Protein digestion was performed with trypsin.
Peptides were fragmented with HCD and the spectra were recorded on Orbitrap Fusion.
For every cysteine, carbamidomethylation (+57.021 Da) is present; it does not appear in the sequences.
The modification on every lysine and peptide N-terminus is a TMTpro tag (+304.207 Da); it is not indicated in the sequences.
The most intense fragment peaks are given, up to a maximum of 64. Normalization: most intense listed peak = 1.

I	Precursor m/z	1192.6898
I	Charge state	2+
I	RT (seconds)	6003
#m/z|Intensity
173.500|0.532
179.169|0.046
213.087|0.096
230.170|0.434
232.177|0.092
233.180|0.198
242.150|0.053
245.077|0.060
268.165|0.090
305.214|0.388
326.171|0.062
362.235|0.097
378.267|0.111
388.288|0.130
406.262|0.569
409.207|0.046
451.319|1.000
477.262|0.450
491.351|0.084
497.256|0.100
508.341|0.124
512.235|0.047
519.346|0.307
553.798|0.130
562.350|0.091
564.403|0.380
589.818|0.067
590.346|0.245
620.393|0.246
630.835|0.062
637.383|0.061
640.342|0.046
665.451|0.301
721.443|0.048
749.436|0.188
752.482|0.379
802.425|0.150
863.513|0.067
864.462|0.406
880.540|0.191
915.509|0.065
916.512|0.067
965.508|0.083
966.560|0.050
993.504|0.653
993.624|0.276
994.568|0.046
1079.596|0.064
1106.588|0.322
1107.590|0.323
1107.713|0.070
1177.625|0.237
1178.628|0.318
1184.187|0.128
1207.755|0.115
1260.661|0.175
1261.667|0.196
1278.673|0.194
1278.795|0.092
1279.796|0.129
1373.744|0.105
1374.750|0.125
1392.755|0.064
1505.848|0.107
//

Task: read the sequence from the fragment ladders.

Taking the precursor at m/z 1192.6898 with its charge of 2+, we get a neutral mass of 2383.365 Da.

y series, C-terminal end first, starting from the mass of water plus a proton (19.018):
y1 451.319: +432.301 = K(+304.21)
y2 564.403: +113.084 = L/I
y3 665.451: +101.048 = T
y4 752.482: +87.031 = S
y5 880.540: +128.058 = Q
y6 993.624: +113.084 = L/I
y8 1207.755: +214.131 = a gap consistent with L/I + T
y9 1278.795: +71.040 = A
Going from the last y ion to the whole peptide (MH+): 1105.58 = an unresolved gap

From a start of one proton (1.007), the b ions read from the N-terminal end:
b1 406.262: +405.255 = T with the terminal +304.21
b2 519.346: +113.084 = L/I
b3 620.393: +101.047 = T
b4 749.436: +129.043 = E
b5 864.462: +115.026 = D
b6 993.504: +129.042 = E
b7 1106.588: +113.084 = L/I
b8 1177.625: +71.037 = A
b9 1278.673: +101.048 = T

Given the precursor mass, the b ion at 1278.673 and the y ion at 993.624 break bonds that are 113.08 apart: L/I

TLTEDEIATILQSTLK is the matched peptide, and its calculated mass is 2383.371 Da. Caveat: nothing in these steps tells L from I.

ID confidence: 0.99
Peaks accounted for: 451.32 y1; 564.40 y2; 665.45 y3; 752.48 y4; 880.54 y5; 993.62 y6; 1207.76 y8; 1278.80 y9; 406.26 b1; 519.35 b2; 620.39 b3; 749.44 b4; 864.46 b5; 993.50 b6; 1106.59 b7; 1177.63 b8; 1278.67 b9; 863.51 y5-NH3; 1260.66 b9-H2O; 1373.74 b10-H2O; 378.27 a1; 491.35 a2; 721.44 a4; 965.51 a6; 1184.19 prec-NH3(2+); 242.15 internal LQ; 245.08 internal ED; 305.21 whole tag; 1107.59 b7 isotope; 1178.63 b8 isotope; 1261.67 b9-H2O isotope; 1279.80 y9 isotope; 1374.75 b10-H2O isotope